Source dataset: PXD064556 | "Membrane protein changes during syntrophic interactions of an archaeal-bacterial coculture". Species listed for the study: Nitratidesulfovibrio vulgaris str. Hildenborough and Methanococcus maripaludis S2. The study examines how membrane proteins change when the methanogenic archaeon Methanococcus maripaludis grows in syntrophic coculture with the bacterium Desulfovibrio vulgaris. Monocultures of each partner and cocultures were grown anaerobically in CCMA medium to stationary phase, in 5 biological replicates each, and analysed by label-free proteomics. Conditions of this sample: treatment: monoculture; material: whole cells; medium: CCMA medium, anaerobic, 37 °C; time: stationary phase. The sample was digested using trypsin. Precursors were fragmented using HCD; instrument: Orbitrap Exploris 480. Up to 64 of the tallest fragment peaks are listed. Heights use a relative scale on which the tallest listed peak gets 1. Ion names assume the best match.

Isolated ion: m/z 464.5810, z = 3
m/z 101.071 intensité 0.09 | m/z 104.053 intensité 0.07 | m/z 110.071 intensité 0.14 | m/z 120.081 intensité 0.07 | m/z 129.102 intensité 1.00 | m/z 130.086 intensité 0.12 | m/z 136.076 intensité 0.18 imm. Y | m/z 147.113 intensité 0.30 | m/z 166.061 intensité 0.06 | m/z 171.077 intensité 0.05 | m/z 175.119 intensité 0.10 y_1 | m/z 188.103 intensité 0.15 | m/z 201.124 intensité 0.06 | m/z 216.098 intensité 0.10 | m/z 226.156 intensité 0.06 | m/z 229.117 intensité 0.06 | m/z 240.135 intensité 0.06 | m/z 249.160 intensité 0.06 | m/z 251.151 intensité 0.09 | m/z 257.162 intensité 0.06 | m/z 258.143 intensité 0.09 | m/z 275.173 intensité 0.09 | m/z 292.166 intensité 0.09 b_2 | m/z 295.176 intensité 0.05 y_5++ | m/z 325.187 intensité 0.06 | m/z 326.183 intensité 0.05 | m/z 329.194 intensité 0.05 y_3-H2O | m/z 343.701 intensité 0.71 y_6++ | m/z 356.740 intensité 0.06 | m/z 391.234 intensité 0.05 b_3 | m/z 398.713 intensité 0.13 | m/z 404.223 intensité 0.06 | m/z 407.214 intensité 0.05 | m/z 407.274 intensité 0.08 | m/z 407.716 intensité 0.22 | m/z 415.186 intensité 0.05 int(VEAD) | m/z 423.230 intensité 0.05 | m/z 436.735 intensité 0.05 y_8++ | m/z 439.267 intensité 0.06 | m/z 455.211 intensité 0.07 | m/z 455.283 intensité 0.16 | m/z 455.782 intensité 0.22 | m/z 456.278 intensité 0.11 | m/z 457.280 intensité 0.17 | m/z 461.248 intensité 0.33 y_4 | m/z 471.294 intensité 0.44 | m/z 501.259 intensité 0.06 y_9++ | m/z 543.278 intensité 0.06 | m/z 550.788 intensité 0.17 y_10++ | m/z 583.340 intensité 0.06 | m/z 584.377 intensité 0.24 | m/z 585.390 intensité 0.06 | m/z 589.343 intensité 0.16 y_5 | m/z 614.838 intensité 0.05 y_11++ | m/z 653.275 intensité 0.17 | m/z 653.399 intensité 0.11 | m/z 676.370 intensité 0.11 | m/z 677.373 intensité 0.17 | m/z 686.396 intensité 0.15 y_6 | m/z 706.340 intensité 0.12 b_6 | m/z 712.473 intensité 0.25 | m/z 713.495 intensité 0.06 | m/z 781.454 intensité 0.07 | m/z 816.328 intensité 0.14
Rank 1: YKVEADPKNTAR
Probability correct: 99%
Could also be: none close
PTMs: none
Chemical formula: C60H98N18O20
Intensity explained: 27%
Cleavages seen: 8 of 11
Neutral mass: 1390.721 Da
Stretches of unproven order: A5-D6, N9-A11